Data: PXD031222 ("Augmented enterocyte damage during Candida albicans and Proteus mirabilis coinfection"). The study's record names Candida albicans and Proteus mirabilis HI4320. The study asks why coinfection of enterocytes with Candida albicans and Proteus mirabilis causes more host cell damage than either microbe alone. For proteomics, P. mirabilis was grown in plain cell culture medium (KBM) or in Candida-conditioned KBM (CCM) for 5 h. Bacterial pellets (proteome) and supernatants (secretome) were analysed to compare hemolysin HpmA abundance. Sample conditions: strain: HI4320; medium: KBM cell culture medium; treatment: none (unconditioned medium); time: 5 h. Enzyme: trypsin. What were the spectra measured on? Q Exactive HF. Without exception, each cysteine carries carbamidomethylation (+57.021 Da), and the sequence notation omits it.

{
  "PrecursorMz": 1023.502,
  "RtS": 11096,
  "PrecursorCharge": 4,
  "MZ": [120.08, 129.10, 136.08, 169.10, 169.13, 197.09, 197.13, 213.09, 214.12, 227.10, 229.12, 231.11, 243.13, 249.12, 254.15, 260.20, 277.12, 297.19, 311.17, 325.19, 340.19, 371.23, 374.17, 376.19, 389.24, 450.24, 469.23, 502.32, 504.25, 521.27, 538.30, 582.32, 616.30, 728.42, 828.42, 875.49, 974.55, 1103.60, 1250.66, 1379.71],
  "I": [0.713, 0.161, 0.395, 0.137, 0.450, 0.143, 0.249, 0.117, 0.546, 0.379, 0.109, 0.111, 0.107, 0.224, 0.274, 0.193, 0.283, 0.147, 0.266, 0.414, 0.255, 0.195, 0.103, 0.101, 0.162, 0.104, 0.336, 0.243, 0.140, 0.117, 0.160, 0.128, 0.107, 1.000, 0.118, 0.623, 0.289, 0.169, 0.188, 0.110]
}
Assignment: VNPVGAPDYKPEQYKEGEDFVYSVEFEVFPEIELK [90%]
Molecular formula: C191H276N40O60; Monoisotopic mass: 4089.9775 Da; Explained intensity: 95%; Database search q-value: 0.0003; Source protein: Trigger factor (tig, B4EU52); Observed mass: 4089.979 Da; Stretches of unproven order: V1-N2, V4-A6, P7-K10, P11-V24, P30-E31, L34-K35
Assignments: 728.42 is y6, 120.08 is immonium F, 875.49 is y7, 214.12 is b2, 169.13 is internal PV-CO, 325.19 is internal PVGA, 136.08 is immonium Y, 227.10 is internal PE, 469.23 is internal PEIE, 974.55 is y8, 277.12 is internal EF, 254.15 is internal PVG, 311.17 is b3, 340.19 is internal PEI, 197.13 is internal PV, 502.32 is y4, 249.12 is internal EF-CO, 371.23 is y3-H2O, 260.20 is y2, 1250.66 is y10, 1103.60 is y9, 389.24 is y3, 129.10 is y1-H2O, 538.30 is b6, 197.09 is b2-NH3, 504.25 is internal PDYK, 169.10 is internal AP, 582.32 is internal PEIEL, 521.27 is b10++, 213.09 is internal PD, 1379.71 is y11, 229.12 is internal VE, 243.13 is internal EI, 450.24 is b5-NH3, 374.17 is internal FPE, 376.19 is internal VEF